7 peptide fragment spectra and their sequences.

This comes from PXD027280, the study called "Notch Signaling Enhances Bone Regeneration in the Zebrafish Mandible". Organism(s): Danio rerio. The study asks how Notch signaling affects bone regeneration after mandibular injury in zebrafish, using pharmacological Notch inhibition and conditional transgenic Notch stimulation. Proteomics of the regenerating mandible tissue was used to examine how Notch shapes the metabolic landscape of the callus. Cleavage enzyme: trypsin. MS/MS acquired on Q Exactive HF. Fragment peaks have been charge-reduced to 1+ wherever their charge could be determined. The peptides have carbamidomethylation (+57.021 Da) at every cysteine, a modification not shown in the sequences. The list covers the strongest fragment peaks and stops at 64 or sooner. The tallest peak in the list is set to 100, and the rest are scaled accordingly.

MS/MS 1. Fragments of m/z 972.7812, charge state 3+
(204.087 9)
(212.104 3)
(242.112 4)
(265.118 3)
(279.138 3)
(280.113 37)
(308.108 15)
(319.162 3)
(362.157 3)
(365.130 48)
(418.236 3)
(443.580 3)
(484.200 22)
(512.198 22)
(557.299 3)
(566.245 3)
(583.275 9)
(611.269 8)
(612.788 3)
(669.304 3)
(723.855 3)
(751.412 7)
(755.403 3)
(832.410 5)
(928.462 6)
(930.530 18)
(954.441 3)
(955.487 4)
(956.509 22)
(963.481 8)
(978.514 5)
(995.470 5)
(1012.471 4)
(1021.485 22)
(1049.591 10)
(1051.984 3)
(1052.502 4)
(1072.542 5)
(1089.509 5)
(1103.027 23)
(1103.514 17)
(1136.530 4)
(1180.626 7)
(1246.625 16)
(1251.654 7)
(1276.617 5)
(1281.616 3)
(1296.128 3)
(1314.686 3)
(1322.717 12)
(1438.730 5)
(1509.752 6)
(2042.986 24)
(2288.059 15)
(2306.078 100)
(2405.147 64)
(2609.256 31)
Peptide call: CFGFVTYSTSEEADAAMAARPHVVDGK
Match confidence: 99%
Formula: C126H190N34O42S2
Bond coverage: 13 of 26
Protein match: Heterogeneous nuclear ribonucleoprotein A0b isoform X1 (hnrnpa0b, A0AC58H5Q9)
Observed mass: 2915.322 Da
Residues the ladder does not order: C1-F2, S8-D14, A18-R20, P21-V23, D25-K27
Identified fragments:
  265.12 internal TY
  280.11 a2
  308.11 b2
  319.16 y3
  365.13 b3
  418.24 y4
  484.20 a4
  512.20 b4
  583.28 a5
  611.27 b5
  751.41 y7
  1012.47 y20-H2O 2+
  1021.49 y20 2+
  1049.59 y10
  1103.03 y21 2+
  1180.63 y11
  1251.65 y12
  1276.62 y24 2+
  1296.13 y25-H2O 2+
  1322.72 y13
  2288.06 y22-H2O
  2306.08 y22
  2405.15 y23
  2609.26 y25

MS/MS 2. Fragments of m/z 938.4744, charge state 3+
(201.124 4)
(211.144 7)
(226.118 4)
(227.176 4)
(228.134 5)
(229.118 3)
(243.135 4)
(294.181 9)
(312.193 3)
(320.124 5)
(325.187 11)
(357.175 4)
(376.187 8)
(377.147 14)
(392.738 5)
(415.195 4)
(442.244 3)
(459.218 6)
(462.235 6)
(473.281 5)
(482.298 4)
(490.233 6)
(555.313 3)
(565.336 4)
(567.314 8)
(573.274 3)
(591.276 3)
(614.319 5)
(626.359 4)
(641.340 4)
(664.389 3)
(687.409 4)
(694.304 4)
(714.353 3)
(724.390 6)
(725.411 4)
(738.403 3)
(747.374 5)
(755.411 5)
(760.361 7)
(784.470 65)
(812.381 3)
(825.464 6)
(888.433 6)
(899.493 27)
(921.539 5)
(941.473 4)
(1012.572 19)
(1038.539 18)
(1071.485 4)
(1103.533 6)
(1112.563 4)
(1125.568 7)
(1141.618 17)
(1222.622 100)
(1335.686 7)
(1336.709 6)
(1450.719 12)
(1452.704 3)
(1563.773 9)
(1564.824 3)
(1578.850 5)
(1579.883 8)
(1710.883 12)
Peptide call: DGFGITGVADAVFLDIPSPWEAISHAK
Match confidence: 99%
Formula: C130H193N31O39
Bond coverage: 15 of 26
Protein match: tRNA (Adenine(58)-N(1))-methyltransferase catalytic subunit TRMT61A isoform X1 (trmt61a, A0AC58H0T8)
Observed mass: 2812.401 Da
Residues the ladder does not order: D1-F3, G7-V8, A9-V12, F13-L14, A22-I23, S24-K27
Identified fragments:
  201.12 y2-NH3
  228.13 internal GVA
  320.12 b3
  357.18 internal VADA
  376.19 internal FLD
  377.15 b4
  442.24 y4
  462.24 y8-H2O 2+
  490.23 b5
  573.27 b6-H2O
  591.28 b6
  626.36 y6
  747.37 b8
  755.41 y7
  941.47 y8
  1038.54 y9
  1103.53 b12
  1125.57 y10
  1222.62 y11
  1335.69 y12
  1450.72 y13
  1710.88 y15

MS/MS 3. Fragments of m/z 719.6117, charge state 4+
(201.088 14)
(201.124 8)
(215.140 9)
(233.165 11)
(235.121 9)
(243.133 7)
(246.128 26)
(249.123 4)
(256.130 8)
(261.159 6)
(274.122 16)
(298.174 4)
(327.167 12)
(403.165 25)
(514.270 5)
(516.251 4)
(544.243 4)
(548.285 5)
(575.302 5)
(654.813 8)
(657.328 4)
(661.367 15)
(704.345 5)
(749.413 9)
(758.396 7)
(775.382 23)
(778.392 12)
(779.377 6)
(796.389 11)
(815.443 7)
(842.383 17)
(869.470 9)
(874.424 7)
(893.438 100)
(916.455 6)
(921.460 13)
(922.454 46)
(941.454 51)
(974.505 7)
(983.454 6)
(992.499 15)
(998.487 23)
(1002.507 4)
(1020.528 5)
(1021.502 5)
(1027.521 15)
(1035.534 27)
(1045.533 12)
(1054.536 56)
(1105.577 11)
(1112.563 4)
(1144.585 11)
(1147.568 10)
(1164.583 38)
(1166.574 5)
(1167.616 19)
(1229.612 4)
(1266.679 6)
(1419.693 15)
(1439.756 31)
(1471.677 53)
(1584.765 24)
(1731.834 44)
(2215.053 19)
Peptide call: AELPHLPEGTVFIYCQVGDRPYWK
Match confidence: 90%
Formula: C134H195N33O36S
Bond coverage: 11 of 23
Protein match: Thioredoxin domain-containing protein 17 (txndc17, Q6DBT3)
Observed mass: 2874.418 Da
Residues the ladder does not order: A1-E2, L3-H5, P7-T10, C15-Q16, G18-D19, R20-K24
Identified fragments:
  201.09 b2
  514.27 b10-H2O 2+
  548.29 b5
  575.30 y4-H2O
  654.81 y10 2+
  661.37 b6
  749.41 y5
  921.46 y7
  1002.51 y8-H2O
  1020.53 y8
  1027.52 b10-H2O
  1045.53 b10
  1144.59 b11
  1164.58 y19 2+
  1471.68 y11
  1584.77 y12
  1731.83 y13
  2215.05 y18

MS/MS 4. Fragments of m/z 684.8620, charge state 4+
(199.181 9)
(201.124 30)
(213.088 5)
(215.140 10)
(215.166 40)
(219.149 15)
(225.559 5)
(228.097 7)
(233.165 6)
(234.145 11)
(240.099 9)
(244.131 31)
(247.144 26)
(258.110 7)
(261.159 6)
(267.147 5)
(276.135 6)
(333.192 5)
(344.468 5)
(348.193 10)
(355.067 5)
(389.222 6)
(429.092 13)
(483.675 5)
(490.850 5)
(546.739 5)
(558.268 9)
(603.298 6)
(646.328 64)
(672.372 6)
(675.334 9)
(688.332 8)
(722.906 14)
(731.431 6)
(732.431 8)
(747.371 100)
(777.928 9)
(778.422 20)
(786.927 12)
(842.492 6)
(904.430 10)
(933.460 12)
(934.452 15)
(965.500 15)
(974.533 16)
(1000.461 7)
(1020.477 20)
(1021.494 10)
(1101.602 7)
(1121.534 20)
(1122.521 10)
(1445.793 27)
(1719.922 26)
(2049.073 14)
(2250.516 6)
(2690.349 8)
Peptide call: SISGTELTDLFQTELSTARPELLSK
Match confidence: 90%
Formula: C119H198N30O43
Bond coverage: 9 of 24
Protein match: Cholesteryl ester transfer protein (cetp, Q5U3E2)
Observed mass: 2735.419 Da
Residues the ladder does not order: S1-I2, S3-L7, E14-L23, S24-K25
Identified fragments:
  201.12 b2
  234.15 y2
  672.37 y12 2+
  722.91 y13 2+
  777.93 y14-H2O 2+
  778.42 y14-NH3 2+
  786.93 y14 2+
  904.43 b9
  965.50 y17-H2O 2+
  974.53 y17 2+
  1719.92 y15
  2049.07 y18

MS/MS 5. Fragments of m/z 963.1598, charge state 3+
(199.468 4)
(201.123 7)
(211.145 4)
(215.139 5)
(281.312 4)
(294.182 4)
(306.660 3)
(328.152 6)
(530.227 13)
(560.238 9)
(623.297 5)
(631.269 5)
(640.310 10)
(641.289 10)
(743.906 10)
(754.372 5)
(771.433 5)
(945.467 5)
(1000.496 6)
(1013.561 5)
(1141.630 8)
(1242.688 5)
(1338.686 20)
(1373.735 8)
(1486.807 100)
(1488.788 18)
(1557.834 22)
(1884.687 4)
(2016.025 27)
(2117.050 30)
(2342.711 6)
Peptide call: GGNNTTLITPTEMAPFTEQLLNHLFK
Match confidence: 90%
Formula: C129H203N33O40S
Bond coverage: 6 of 25
Protein match: Exportin-2 (cse1l, Q7SZC2)
Observed mass: 2886.458 Da
Residues the ladder does not order: G1-T9, P10-M13, P15-F16, E18-L24, F25-K26
Identified fragments:
  215.14 internal TL
  294.18 y2
  328.15 internal PTE
  530.23 internal PTEMA
  640.31 b7-H2O
  641.29 b7-NH3
  743.91 y12 2+
  754.37 b8-NH3
  1141.63 y9
  1242.69 y10
  1486.81 y12
  1557.83 y13
  2016.03 y17

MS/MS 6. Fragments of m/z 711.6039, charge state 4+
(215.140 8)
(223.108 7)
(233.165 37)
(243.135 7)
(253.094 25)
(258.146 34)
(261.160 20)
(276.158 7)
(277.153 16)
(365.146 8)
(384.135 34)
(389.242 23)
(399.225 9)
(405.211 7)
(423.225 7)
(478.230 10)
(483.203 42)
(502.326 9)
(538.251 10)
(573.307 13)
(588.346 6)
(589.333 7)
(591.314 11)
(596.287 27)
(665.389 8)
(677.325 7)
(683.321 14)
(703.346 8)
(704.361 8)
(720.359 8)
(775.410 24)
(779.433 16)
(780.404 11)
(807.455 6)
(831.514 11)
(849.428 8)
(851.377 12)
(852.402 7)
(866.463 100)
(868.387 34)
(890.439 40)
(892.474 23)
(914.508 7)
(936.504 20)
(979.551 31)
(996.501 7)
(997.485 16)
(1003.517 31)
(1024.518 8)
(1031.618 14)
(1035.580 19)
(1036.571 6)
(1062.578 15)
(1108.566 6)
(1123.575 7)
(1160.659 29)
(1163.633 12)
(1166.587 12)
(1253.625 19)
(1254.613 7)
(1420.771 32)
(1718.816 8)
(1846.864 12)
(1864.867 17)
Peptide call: DHMVISWKPPLDDGGSEISNYIIEK
Match confidence: 99%
Formula: C127H195N31O41S
Bond coverage: 13 of 24
Protein match: Titin isoform X1 (ttn.1, A0AC58GHJ4)
Observed mass: 2842.386 Da
Residues the ladder does not order: D1-H2, W7-K8, P9-E17, E24-K25
Identified fragments:
  215.14 internal EI-CO
  243.14 internal EI
  253.09 b2
  258.15 y2-H2O
  276.16 y2
  365.15 internal SNY
  384.14 b3
  389.24 y3
  423.23 internal PPLD
  478.23 internal ISNY
  483.20 b4
  502.33 y4
  538.25 internal PPLDD
  596.29 b5
  665.39 y5
  683.32 b6
  779.43 y6
  849.43 y7-NH3
  866.46 y7
  979.55 y8
  997.49 b8
  1846.86 b17-H2O
  1864.87 b17

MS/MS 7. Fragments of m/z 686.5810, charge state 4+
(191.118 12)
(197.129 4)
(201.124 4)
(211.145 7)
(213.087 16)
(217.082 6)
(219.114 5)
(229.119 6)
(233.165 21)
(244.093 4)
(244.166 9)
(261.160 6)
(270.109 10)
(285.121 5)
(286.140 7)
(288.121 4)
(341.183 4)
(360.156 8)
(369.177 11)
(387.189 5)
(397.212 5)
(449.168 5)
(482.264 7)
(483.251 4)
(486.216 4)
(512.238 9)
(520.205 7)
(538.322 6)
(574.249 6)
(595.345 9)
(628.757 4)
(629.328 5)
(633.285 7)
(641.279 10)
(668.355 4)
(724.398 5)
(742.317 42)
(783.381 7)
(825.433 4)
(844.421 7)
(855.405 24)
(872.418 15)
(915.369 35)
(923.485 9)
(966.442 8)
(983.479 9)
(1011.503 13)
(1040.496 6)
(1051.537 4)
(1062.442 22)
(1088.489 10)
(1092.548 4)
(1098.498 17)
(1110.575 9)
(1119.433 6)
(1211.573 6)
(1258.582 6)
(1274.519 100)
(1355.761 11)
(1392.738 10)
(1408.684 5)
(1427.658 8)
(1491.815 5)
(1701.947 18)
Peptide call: LFPGDVILETGEVVPDFPEDSHGHH
Match confidence: 90%
Formula: C124H179N31O40
Bond coverage: 6 of 24
Protein match: NADH dehydrogenase [ubiquinone] 1 beta subcomplex subunit 6 (ndufb6, Q6PBJ6)
Observed mass: 2742.295 Da
Residues the ladder does not order: L1-F2, P3-V6, I7-V14, P15-D16, P18-D20, S21-H25
Identified fragments:
  233.17 a2
  261.16 b2
  270.11 internal PGD
  286.14 internal GEV
  288.12 internal ETG
  360.16 internal PDF
  369.18 internal PGDV
  387.19 internal TGEV
  482.26 internal PGDVI
  574.25 y5
  595.35 internal PGDVIL
  628.76 y11-H2O 2+
  629.33 b6
  724.40 b7-H2O
  915.37 y8
  1062.44 y9
  1274.52 y11